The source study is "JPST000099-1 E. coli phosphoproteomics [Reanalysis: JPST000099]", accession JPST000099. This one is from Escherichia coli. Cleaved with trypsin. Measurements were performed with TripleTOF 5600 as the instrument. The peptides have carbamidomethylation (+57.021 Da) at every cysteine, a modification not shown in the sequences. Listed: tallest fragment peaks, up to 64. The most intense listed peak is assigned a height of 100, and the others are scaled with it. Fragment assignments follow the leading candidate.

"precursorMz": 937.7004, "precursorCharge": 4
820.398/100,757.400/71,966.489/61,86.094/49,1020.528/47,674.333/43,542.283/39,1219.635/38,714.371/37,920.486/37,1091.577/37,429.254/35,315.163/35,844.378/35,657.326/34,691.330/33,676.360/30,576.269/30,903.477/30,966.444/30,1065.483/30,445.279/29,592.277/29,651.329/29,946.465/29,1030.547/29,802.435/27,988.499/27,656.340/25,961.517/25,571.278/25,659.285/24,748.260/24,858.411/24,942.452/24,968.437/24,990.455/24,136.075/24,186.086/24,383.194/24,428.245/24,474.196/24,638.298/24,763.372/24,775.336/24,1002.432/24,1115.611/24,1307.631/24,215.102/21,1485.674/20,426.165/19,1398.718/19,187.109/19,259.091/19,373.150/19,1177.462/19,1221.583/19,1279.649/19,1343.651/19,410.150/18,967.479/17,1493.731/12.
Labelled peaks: y4 at 445.279 | y7 at 763.372 | y8 at 820.398 | y10 at 1020.528 | y14 at 1493.731 | b3 at 315.163 | b4 at 428.245 | b6 at 656.340 | y2-NH3 at 187.109 | b9-NH3 at 988.499 | b13-NH3 at 1343.651 | int. DTWA at 474.196 | Imm-L/I at 86.094 | Imm-Y at 136.075
Best hit: NTVLMPSYVNIGAYVDEGTMVDTWATVGSCAQIGK
Certainty: 60%